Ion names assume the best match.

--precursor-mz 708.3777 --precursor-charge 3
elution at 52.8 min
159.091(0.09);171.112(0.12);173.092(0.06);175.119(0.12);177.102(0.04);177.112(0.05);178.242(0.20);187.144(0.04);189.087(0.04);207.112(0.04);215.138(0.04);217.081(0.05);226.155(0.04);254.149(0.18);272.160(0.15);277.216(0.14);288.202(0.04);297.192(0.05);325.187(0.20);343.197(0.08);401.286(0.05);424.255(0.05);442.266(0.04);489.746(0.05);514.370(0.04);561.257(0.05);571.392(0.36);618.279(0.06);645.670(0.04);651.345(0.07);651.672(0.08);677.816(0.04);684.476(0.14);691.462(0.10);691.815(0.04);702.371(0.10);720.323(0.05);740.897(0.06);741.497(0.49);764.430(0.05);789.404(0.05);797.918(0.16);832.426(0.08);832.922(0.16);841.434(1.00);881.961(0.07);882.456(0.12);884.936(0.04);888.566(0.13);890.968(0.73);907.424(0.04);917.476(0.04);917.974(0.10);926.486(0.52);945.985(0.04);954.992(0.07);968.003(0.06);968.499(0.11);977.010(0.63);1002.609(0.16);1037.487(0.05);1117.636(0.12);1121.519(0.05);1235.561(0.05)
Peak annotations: -
Likeliest peptide: no peptide assigned

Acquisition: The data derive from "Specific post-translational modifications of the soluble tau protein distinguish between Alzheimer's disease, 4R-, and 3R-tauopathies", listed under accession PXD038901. Organism of origin: Homo sapiens. Sample conditions: material: post mortem brain cortex. Digestion protease: trypsin. The fragmentation method was HCD, and the measurements were made on Orbitrap Fusion Lumos.